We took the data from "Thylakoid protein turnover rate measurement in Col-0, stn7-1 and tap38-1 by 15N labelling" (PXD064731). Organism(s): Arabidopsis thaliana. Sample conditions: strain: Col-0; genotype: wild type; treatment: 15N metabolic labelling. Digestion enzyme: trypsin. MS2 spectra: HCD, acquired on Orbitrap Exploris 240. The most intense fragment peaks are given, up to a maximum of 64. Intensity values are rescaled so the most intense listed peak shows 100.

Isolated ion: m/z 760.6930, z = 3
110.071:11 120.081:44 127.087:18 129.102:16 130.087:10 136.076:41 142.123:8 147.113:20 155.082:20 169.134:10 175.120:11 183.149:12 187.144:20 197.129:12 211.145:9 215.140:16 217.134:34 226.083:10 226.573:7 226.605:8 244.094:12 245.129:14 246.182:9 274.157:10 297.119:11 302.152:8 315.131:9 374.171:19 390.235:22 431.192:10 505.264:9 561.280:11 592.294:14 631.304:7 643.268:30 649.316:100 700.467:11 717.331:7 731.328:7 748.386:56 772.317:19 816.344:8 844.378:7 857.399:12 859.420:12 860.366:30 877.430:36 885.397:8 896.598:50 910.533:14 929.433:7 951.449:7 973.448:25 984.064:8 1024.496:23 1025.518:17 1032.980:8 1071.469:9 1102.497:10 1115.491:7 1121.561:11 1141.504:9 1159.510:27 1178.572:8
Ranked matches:
1) LTYTLDEIEGPFEVGSDGSVK + an aluminium ion in place of three protons (+23.958 Da) (site open)	probable, 90%
Annotated peaks:
110.071 11 none
120.081 44 imm(F)
127.087 18 int GP-CO
129.102 16 y1-H2O
130.087 10 y1-NH3
136.076 41 imm(Y)
142.123 8 none
147.113 20 y1
155.082 20 int GP
169.134 10 none
175.120 11 none
183.149 12 none
187.144 20 a2
197.129 12 b2-H2O
211.145 9 none
215.140 16 b2
217.134 34 int PF-CO
226.083 10 none
226.573 7 none
226.605 8 none
244.094 12 none
245.129 14 int PF
246.182 9 y2
274.157 10 none
297.119 11 none
302.152 8 int GPF
315.131 9 none
374.171 19 int PFE
390.235 22 y4
431.192 10 int EGPF
505.264 9 y5
561.280 11 y11^2
592.294 14 y6
631.304 7 y7-H2O
643.268 30 none
649.316 100 y7
700.467 11 none
717.331 7 none
731.328 7 b6
748.386 56 y8
772.317 19 none
816.344 8 none
844.378 7 none
857.399 12 none
859.420 12 y9-H2O
860.366 30 b7
877.430 36 y9
885.397 8 none
896.598 50 none
910.533 14 none
929.433 7 none
951.449 7 none
973.448 25 b8
984.064 8 none
1024.496 23 y10
1025.518 17 none
1032.980 8 none
1071.469 9 none
1102.497 10 b9
1115.491 7 none
1121.561 11 y11
1141.504 9 b10-H2O
1159.510 27 b10
1178.572 8 y12